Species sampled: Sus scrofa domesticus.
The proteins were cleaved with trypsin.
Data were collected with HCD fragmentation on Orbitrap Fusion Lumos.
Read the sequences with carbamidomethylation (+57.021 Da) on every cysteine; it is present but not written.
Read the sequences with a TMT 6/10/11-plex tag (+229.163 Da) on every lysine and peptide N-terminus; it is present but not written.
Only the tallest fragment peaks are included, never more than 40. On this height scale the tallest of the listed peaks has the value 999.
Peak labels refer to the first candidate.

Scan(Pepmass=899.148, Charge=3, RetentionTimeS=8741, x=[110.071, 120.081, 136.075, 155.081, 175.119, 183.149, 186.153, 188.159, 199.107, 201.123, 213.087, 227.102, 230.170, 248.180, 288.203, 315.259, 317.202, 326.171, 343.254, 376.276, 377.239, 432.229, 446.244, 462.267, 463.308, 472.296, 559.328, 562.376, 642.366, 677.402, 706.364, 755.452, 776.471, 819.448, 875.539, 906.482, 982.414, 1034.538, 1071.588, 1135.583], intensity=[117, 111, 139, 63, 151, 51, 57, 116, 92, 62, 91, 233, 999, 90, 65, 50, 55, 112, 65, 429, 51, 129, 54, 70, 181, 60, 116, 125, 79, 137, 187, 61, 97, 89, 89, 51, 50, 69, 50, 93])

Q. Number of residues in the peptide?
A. It contains 20 residues.

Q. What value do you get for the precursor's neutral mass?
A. Using (m/z − 1.00728) × 3, the mass is 2694.422 Da.

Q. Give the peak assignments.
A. y1 +K (376.28) | y2 +S (463.31) | y3 +V (562.38) | y4 +D (677.40) | y5 +V (776.47) | y6 +V (875.54) | b2 +DT (446.24) | b3 +L (559.33) | b4 +M[+15.9949] (706.36) | b5 +I (819.45) | b6 +S (906.48) | b7 +Q (1034.54) | b8 +T (1135.58) | b4-CH4SO (642.37) | b5-CH4SO (755.45) | b8-CH4SO (1071.59) | a1 (317.20) | internal PEV (326.17) | intact tag (230.17)

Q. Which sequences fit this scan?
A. DTLM[+15.9949]ISQTPEVTCVVVDVSK (prob. 99%)

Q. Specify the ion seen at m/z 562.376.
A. The peak at m/z 562.376 belongs to y3, i.e. the last 3 residues (VSK), charge 1+.